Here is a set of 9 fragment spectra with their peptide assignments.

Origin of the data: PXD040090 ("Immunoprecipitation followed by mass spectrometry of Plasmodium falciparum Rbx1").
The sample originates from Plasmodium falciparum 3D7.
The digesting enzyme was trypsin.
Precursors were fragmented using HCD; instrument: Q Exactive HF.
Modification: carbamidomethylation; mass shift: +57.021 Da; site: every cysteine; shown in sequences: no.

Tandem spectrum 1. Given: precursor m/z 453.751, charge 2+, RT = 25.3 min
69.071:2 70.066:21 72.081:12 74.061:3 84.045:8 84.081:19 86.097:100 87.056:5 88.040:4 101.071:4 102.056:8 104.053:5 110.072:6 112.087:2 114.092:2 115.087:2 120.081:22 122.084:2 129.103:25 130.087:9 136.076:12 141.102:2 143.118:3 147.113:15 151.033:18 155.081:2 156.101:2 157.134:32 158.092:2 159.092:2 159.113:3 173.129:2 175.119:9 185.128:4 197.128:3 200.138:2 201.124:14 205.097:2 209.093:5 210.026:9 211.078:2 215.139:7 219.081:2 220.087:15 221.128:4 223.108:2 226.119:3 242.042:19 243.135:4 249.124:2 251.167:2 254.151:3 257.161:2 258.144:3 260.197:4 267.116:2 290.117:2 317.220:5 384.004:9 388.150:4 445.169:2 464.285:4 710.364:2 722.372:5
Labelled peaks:
- y1, 147.113
- y2, 260.197
- y3, 317.220
- y4, 464.285
- y6, 722.372
- b2, 185.128
- y1-H2O, 129.103
- y1-NH3, 130.087
- a2, 157.134
- immonium E-H2O, 84.045
- immonium K-NH3, 84.081
- immonium L/I, 86.097
- immonium E, 102.056
- immonium F, 120.081
Potential peptides: {"AIEEFGLK": "98%"}
Molecular formula: C42H67N9O13 | Calculated mass: 905.4858 Da | Protein: Aconitate hydratase (PF3D7_1342100, Q8IDR8) | Protein's organism: Plasmodium falciparum | Neutral mass: 905.487 Da

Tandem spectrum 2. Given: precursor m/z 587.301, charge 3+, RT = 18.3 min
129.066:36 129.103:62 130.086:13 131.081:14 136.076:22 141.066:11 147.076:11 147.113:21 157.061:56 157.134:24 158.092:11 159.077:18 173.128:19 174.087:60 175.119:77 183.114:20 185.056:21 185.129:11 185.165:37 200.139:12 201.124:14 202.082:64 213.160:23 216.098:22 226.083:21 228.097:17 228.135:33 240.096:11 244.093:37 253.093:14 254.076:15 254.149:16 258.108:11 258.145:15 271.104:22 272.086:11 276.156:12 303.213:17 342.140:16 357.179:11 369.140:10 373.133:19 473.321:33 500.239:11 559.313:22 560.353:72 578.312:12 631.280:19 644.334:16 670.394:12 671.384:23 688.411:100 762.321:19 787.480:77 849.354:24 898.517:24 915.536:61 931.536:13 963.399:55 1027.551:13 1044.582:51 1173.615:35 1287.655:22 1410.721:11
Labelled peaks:
- y1, 175.119
- y2, 303.213
- y4, 473.321
- y5, 560.353
- y6, 688.411
- y7, 787.480
- y8, 915.536
- y9, 1044.582
- y10, 1173.615
- y11, 1287.655
- y11 2+, 644.334
- b2, 202.082
- y1-NH3, 158.092
- y3-NH3 2+, 200.139
- y6-H2O, 670.394
- y6-NH3, 671.384
- y8-NH3, 898.517
- y9-NH3, 1027.551
- y10-H2O 2+, 578.312
- b2-NH3, 185.056
- b3-H2O, 271.104
- b3-NH3, 272.086
- b4-H2O, 342.140
- a2, 174.087
- int(SA-CO), 131.081
- int(SA-H2O), 141.066
- int(AL-CO), 157.134
- int(SA), 159.077
- int(AL), 185.129
- int(QS), 216.098
- int(NE-H2O), 226.083
- int(LN), 228.135
- int(EQ-H2O), 240.096
- int(NE), 244.093
- int(EQ), 258.108
- int(SGI), 258.145
- int(LNE), 357.179
- int(NEE), 373.133
Potential peptides: {"NSSALNEEQVQSGIKR": "99%"}
Molecular formula: C71H122N24O28 | Calculated mass: 1758.8860 Da | Protein: 26S protease regulatory subunit 8, putative (PF3D7_1248900, Q8I4U5) | Protein's organism: Plasmodium falciparum | Neutral mass: 1758.881 Da

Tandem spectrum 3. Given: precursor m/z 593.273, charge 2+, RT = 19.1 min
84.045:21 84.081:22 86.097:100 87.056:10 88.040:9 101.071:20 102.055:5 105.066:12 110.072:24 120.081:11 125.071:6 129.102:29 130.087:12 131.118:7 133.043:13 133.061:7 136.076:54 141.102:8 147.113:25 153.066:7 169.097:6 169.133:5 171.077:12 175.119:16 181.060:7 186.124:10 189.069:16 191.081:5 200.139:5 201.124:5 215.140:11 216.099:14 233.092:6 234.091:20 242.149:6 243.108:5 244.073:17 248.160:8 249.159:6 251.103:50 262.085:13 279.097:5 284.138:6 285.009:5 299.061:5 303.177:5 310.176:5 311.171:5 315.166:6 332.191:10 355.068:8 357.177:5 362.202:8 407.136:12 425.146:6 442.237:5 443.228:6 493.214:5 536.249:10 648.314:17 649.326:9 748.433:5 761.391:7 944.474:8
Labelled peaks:
- y1, 147.113
- y3, 332.191
- y6, 648.314
- y7, 761.391
- b2, 262.085
- b3, 425.146
- y1-H2O, 129.102
- y1-NH3, 130.087
- y2-H2O, 200.139
- y2-NH3, 201.124
- y3-NH3, 315.166
- y4-H2O, 442.237
- y4-NH3, 443.228
- b2-H2O, 244.073
- b3-H2O, 407.136
- a1, 133.043
- a2, 234.091
- immonium Q-NH3, 84.045
- immonium K-NH3, 84.081
- immonium L/I, 86.097
- immonium N, 87.056
- immonium Q, 101.071
- immonium Y, 136.076
Potential peptides: {"CTYIGMQNAK": "99%"}
Molecular formula: C49H80N14O16S2 | Calculated mass: 1184.5318 Da | Protein: Choline/ethanolaminephosphotransferase, putative (PF3D7_0628300.1, C6KTB9) | Protein's organism: Plasmodium falciparum | Neutral mass: 1184.531 Da

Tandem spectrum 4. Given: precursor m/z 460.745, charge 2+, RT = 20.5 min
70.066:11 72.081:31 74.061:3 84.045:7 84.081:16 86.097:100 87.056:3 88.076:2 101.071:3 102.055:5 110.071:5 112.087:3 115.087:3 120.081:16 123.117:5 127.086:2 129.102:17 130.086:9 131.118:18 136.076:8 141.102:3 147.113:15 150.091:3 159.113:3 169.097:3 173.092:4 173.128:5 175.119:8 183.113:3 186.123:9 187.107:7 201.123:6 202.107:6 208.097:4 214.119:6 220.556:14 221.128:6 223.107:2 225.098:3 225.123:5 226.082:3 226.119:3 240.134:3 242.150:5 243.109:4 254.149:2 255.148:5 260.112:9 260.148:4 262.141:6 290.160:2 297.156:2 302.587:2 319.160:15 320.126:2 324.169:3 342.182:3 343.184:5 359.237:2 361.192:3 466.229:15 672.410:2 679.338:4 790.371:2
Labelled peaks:
- y1, 147.113
- y2, 262.141
- y3, 319.160
- y4, 466.229
- y6, 679.338
- b2, 242.150
- y1-H2O, 129.102
- y1-NH3, 130.086
- y7-NH3, 790.371
- b2-NH3, 225.123
- int(NV-CO), 186.123
- int(NV), 214.119
- int(QN), 243.109
- int(FGD), 320.126
- immonium V, 72.081
- immonium Q-NH3, 84.045
- immonium K-NH3, 84.081
- immonium L/I, 86.097
- immonium N, 87.056
- immonium Q, 101.071
- immonium F, 120.081
Potential peptides: {"LQNVFGDK": "99%"}
Molecular formula: C41H65N11O13 | Calculated mass: 919.4763 Da | Protein: Niemann-Pick type C1-related protein (NCR1, Q8I266) | Protein's organism: Plasmodium falciparum | Neutral mass: 919.475 Da

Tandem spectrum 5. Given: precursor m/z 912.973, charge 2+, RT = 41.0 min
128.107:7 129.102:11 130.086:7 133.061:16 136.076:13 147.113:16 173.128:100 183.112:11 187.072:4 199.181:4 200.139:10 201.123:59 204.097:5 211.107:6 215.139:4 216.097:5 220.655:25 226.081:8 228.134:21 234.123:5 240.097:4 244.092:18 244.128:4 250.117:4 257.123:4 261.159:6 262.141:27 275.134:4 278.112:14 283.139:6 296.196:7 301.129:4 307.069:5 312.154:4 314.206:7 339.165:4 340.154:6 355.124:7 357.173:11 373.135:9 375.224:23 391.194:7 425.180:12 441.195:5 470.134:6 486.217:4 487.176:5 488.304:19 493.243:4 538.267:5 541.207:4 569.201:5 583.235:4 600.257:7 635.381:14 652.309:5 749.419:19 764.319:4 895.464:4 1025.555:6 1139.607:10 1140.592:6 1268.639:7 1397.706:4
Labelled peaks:
- y1, 147.113
- y2, 262.141
- y3, 375.224
- y4, 488.304
- y5, 635.381
- y6, 749.419
- y8, 1025.555
- y9, 1139.607
- y10, 1268.639
- y11, 1397.706
- b2, 201.123
- b3, 314.206
- y1-H2O, 129.102
- y1-NH3, 130.086
- y2-H2O, 244.128
- b2-H2O, 183.112
- b3-H2O, 296.196
- b8-H2O, 895.464
- a2, 173.128
- int(LN-CO), 200.139
- int(NE-CO), 216.097
- int(NE-H2O), 226.081
- int(LN), 228.134
- int(NE), 244.092
- int(YN-CO), 250.117
- int(FL), 261.159
- int(YN), 278.112
- int(NEE-H2O), 355.124
- int(NEE), 373.135
- int(NLY), 391.194
- int(YNF), 425.180
- int(LNEE), 486.217
- int(NEEN), 487.176
- int(LYNF), 538.267
- immonium Y, 136.076
Potential peptides: {"SILNEENLYNFLLDK": "99%"}
Molecular formula: C83H129N19O27 | Calculated mass: 1823.9305 Da | Protein: Fumarate hydratase (PF3D7_0927300, Q8I2N6) | Protein's organism: Plasmodium falciparum | Neutral mass: 1823.931 Da

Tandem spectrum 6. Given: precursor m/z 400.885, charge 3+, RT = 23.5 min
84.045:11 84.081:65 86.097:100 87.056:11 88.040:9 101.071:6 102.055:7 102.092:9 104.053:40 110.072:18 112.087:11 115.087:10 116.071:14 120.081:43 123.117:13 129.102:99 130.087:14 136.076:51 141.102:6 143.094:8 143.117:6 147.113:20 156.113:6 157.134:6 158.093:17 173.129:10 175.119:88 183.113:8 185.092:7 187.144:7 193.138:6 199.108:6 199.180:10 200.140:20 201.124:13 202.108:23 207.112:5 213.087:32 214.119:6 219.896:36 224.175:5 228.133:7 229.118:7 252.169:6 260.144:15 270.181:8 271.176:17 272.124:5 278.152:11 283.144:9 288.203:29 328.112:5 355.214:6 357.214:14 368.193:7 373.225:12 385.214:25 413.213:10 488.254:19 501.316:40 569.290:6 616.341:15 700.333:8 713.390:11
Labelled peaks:
- y1, 175.119
- y2, 288.203
- y4, 501.316
- y5, 616.341
- y6, 713.390
- b2, 260.144
- b3, 373.225
- b4, 488.254
- b6, 700.333
- y1-NH3, 158.093
- y2-NH3, 271.176
- b3-H2O, 355.214
- int(DPD), 328.112
- int(KLD), 357.214
- immonium K-NH3, 84.081
- immonium L/I, 86.097
- immonium N, 87.056
- immonium D, 88.040
- immonium M, 104.053
- immonium R-NH3, 112.087
Potential peptides: {"MKLDPDVNLR": "99%"}
Molecular formula: C51H89N15O16S | Calculated mass: 1199.6332 Da | Protein: Putative cell division cycle ATPase (PF07_0047, P46468) | Protein's organism: Plasmodium falciparum | Neutral mass: 1199.633 Da

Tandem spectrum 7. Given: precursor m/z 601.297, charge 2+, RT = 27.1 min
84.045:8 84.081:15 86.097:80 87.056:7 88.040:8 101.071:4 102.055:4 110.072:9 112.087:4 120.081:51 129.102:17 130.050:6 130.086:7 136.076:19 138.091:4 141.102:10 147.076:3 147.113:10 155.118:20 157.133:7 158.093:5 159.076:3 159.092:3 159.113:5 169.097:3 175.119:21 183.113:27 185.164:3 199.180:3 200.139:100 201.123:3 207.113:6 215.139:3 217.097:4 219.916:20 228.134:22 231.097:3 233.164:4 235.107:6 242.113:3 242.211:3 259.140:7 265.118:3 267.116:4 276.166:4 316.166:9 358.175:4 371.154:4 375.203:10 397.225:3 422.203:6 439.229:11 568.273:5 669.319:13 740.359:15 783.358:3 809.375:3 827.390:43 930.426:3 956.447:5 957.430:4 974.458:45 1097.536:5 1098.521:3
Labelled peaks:
- y1, 175.119
- y2, 276.166
- y3, 439.229
- y4, 568.273
- y5, 669.319
- y6, 740.359
- y7, 827.390
- y8, 974.458
- b2, 228.134
- b3, 375.203
- y1-NH3, 158.093
- y2-NH3, 259.140
- y3-NH3, 422.203
- y7-H2O, 809.375
- y8-H2O, 956.447
- y8-NH3, 957.430
- b3-NH3, 358.175
- a1, 87.056
- a2, 200.139
- int(SA), 159.076
- int(FS-CO), 207.113
- int(FS-H2O), 217.097
- int(TE), 231.097
- int(FS), 235.107
- int(YT), 265.118
- immonium E-H2O, 84.045
- immonium L/I, 86.097
- immonium E, 102.055
- immonium R-NH3, 112.087
- immonium F, 120.081
- immonium Y, 136.076
Potential peptides: {"NLFSATEYTR": "99%"}
Molecular formula: C53H80N14O18 | Calculated mass: 1200.5775 Da | Protein: Cullin-1, putative (PF3D7_0811000, Q8IAU5) | Protein's organism: Plasmodium falciparum | Neutral mass: 1200.579 Da

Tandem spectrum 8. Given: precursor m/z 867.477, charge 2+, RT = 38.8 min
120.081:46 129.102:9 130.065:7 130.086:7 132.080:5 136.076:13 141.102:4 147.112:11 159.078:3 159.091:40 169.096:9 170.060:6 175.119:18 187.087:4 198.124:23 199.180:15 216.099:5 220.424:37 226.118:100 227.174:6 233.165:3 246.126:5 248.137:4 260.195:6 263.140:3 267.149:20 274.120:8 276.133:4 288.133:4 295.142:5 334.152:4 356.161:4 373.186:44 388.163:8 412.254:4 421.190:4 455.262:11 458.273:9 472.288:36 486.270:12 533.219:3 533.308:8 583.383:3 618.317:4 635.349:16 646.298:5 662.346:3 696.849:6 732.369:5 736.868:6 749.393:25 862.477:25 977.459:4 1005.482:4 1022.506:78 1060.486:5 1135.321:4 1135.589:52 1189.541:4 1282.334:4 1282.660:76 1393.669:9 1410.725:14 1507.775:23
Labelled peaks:
- y1, 175.119
- y4, 472.288
- y5, 635.349
- y6, 749.393
- y7, 862.477
- y8, 1022.506
- y9, 1135.589
- y10, 1282.660
- y11, 1410.725
- y12, 1507.775
- b2, 227.174
- y4-NH3, 455.262
- y5-NH3, 618.317
- y6-NH3, 732.369
- y8-NH3, 1005.482
- y11-H2O 2+, 696.849
- a2, 199.180
- int(PQ-CO), 198.124
- int(PQ), 226.118
- int(IC-CO), 246.126
- int(QF-CO), 248.137
- int(IC), 274.120
- int(QF), 276.133
- int(PQF), 373.186
- int(CLN), 388.163
- int(FIC), 421.190
- int(LPQF), 486.270
- int(PQFIC), 646.298
- immonium F, 120.081
- immonium Y, 136.076
Potential peptides: {"ILPQFICLNYPSLR": "99%"}
Molecular formula: C81H128N20O20S | Calculated mass: 1732.9334 Da | Protein: HECT-type E3 ubiquitin transferase (PF3D7_0826100, Q8IB94) | Protein's organism: Plasmodium falciparum | Neutral mass: 1732.939 Da

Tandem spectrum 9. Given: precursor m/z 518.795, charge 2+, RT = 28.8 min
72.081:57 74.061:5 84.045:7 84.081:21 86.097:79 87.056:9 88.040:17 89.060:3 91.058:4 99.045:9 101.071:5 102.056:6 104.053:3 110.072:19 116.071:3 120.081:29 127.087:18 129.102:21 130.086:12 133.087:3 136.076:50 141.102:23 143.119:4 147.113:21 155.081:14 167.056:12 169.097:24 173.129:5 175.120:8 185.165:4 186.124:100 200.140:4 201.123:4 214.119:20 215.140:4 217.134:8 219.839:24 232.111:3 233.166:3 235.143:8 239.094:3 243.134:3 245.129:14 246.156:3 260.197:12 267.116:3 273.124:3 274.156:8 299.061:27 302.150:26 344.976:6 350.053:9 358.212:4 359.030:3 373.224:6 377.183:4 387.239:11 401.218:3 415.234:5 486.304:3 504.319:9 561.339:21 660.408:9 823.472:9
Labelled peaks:
- y1, 147.113
- y2, 260.197
- y4, 504.319
- y5, 561.339
- y6, 660.408
- y7, 823.472
- b2, 214.119
- b3, 377.183
- y1-H2O, 129.102
- y1-NH3, 130.086
- y4-H2O, 486.304
- a1, 87.056
- a2, 186.124
- int(GP-CO), 127.087
- int(GP), 155.081
- int(PF-CO), 217.134
- int(PF), 245.129
- int(GPF), 302.150
- int(PFI), 358.212
- int(VGPF), 401.218
- int(GPFI), 415.234
- immonium V, 72.081
- immonium K-NH3, 84.081
- immonium L/I, 86.097
- immonium F, 120.081
- immonium Y, 136.076
Potential peptides: {"NVYVGPFIK": "99%"}
Molecular formula: C51H77N11O12 | Calculated mass: 1035.5753 Da | Protein: Polyadenylate-binding protein (PF3D7_1224300, Q8I5H4) | Protein's organism: Plasmodium falciparum | Neutral mass: 1035.575 Da